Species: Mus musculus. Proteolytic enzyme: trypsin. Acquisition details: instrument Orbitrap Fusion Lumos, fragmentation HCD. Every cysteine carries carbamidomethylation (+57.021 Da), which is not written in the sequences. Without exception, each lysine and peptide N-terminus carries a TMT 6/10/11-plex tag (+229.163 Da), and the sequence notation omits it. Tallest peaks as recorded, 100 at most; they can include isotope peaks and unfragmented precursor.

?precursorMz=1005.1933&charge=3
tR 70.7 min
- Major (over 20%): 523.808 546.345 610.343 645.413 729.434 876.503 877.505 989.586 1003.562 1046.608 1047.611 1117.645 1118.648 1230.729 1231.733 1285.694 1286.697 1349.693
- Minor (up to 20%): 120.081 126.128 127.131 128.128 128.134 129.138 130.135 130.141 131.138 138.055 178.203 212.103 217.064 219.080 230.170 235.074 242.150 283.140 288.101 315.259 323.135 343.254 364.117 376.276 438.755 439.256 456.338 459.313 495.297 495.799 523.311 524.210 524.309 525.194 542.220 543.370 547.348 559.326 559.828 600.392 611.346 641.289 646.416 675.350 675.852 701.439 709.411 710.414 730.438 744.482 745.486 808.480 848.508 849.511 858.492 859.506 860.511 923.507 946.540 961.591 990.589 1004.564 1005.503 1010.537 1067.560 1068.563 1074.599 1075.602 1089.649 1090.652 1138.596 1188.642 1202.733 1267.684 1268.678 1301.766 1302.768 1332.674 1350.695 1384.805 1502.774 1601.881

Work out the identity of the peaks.
120.081 = imm(F), 126.128 = tag reporter, 127.131 = tag reporter, 128.128 = tag reporter, 128.134 = tag reporter, 129.138 = tag reporter, 130.135 = tag reporter, 130.141 = tag reporter, 131.138 = tag reporter, 212.103 = int. PN, 217.064 = int. M[Oxidation]S-H2O, 219.080 = int. AM[Oxidation], 230.170 = whole tag, 235.074 = int. M[Oxidation]S, 242.150 = int. IGA, 283.140 = int. PNA, 315.259 = a1+, 343.254 = b1+, 364.117 = int. M[Oxidation]SE, 376.276 = y1+, 456.338 = b2+, 459.313 = y2-CH4SO+, 523.311 = y2+, 542.220 = int. PNAGSD, 543.370 = b3+, 546.345 = y3-CH4SO+, 547.348 = y3-CH4SO+ isotope, 600.392 = b4+, 610.343 = y3+, 611.346 = y3+ isotope, 645.413 = y4-CH4SO+, 646.416 = y4-CH4SO+ isotope, 675.350 = y11++, 675.852 = y11++ isotope, 701.439 = a5+, 709.411 = y4+, 710.414 = y4+ isotope, 729.434 = b5+, 730.438 = b5+ isotope, 744.482 = y5-CH4SO+, 745.486 = y5-CH4SO+ isotope, 808.480 = y5+, 848.508 = a6+, 849.511 = a6+ isotope, 858.492 = b6-H2O+, 859.506 = y6-CH4SO+, 860.511 = y6-CH4SO+ isotope, 876.503 = b6+, 877.505 = b6+ isotope, 923.507 = y6+, 946.540 = y7-CH4SO+, 961.591 = a7+, 989.586 = b7+, 990.589 = b7+ isotope, 1003.562 = y8-CH4SO+, 1004.564 = y8-CH4SO+ isotope, 1010.537 = y7+, 1046.608 = b8+, 1047.611 = b8+ isotope, 1067.560 = y8+, 1068.563 = y8+ isotope, 1074.599 = y9-CH4SO+, 1075.602 = y9-CH4SO+ isotope, 1089.649 = a9+, 1090.652 = a9+ isotope, 1117.645 = b9+, 1118.648 = b9+ isotope, 1138.596 = y9+, 1188.642 = y10-CH4SO+, 1202.733 = a10+, 1230.729 = b10+, 1231.733 = b10+ isotope, 1285.694 = y11-CH4SO+, 1286.697 = y11-CH4SO+ isotope, 1301.766 = b11+, 1302.768 = b11+ isotope, 1332.674 = y11-NH3+, 1349.693 = y11+, 1350.695 = y11+ isotope, 1384.805 = b12-CH4SO+

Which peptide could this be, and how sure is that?
LISGEFIGALAM[Oxidation]SEPNAGSDVVSM[Oxidation]K (99%)

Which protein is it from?
Isovaleryl-CoA dehydrogenase, mitochondrial (Ivd, Q9JHI5), residues 154 to 178.

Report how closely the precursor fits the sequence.
Theoretical m/z = 1005.1924, thus error = +0.9 ppm.

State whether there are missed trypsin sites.
Count: 0.

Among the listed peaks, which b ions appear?
b1, b2, b3, b4, b5, b6, b7, b8, b9, b10 and b11.